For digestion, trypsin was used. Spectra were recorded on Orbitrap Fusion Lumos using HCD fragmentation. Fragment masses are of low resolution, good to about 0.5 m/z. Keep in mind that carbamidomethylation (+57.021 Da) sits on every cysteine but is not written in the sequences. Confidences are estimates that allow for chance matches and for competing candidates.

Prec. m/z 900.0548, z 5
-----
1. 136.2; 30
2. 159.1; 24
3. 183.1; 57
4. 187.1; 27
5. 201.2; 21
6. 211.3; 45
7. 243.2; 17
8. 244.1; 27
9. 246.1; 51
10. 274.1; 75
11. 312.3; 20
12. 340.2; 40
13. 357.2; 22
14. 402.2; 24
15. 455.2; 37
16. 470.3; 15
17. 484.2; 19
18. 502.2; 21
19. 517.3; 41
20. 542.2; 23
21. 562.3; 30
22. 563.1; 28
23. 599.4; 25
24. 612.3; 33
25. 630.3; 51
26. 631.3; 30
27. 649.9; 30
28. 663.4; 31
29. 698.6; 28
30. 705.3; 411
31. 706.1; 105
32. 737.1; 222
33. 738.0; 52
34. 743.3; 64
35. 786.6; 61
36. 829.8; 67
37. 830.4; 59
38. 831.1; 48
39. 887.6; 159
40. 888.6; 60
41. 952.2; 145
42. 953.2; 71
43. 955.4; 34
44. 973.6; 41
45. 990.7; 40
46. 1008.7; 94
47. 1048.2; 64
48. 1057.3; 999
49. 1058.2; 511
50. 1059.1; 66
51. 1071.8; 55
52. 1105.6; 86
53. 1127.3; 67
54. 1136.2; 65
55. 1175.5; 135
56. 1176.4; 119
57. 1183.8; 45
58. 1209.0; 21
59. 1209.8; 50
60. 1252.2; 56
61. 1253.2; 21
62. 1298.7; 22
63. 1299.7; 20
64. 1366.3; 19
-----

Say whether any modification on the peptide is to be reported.
No reportable modification.

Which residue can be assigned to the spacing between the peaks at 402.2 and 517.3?
It works out to 115.1, which fits aspartate (D) (residue mass 115.0).

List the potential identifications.
SWQDLIETPLTSSGLHYLQTLPLEDSVFSDSAAISPEHRR
Probability correct: 99%

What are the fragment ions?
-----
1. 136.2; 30 immonium Y
2. 159.1; 24 immonium W
3. 183.1; 57 n/a
4. 187.1; 27 n/a
5. 201.2; 21 n/a
6. 211.3; 45 n/a
7. 243.2; 17 n/a
8. 244.1; 27 n/a
9. 246.1; 51 a2
10. 274.1; 75 b2
11. 312.3; 20 n/a
12. 340.2; 40 n/a
13. 357.2; 22 n/a
14. 402.2; 24 b3
15. 455.2; 37 n/a
16. 470.3; 15 n/a
17. 484.2; 19 n/a
18. 502.2; 21 n/a
19. 517.3; 41 b4
20. 542.2; 23 n/a
21. 562.3; 30 y10^2
22. 563.1; 28 n/a
23. 599.4; 25 n/a
24. 612.3; 33 b5-H2O
25. 630.3; 51 b5
26. 631.3; 30 n/a
27. 649.9; 30 n/a
28. 663.4; 31 y12^2
29. 698.6; 28 n/a
30. 705.3; 411 n/a
31. 706.1; 105 n/a
32. 737.1; 222 y13^2 or y20-H2O^3
33. 738.0; 52 n/a
34. 743.3; 64 b6
35. 786.6; 61 n/a
36. 829.8; 67 n/a
37. 830.4; 59 n/a
38. 831.1; 48 n/a
39. 887.6; 159 y16^2
40. 888.6; 60 n/a
41. 952.2; 145 y17^2
42. 953.2; 71 n/a
43. 955.4; 34 b8-H2O
44. 973.6; 41 b8
45. 990.7; 40 n/a
46. 1008.7; 94 y18^2
47. 1048.2; 64 n/a
48. 1057.3; 999 y19^2
49. 1058.2; 511 n/a
50. 1059.1; 66 n/a
51. 1071.8; 55 n/a
52. 1105.6; 86 y10-H2O or y30^3
53. 1127.3; 67 n/a
54. 1136.2; 65 b20^2
55. 1175.5; 135 y32^3
56. 1176.4; 119 n/a
57. 1183.8; 45 n/a
58. 1209.0; 21 n/a
59. 1209.8; 50 n/a
60. 1252.2; 56 n/a
61. 1253.2; 21 n/a
62. 1298.7; 22 n/a
63. 1299.7; 20 n/a
64. 1366.3; 19 n/a
-----

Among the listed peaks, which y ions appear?
y10, y12, y16, y17, y18, y19 and y32.

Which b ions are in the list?
b2, b3, b4, b5, b6, b8 and b20.

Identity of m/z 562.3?
The annotation at m/z 562.3 is y10^2, which stands for the last 10 residues (SAAISPEHRR), charge 2+.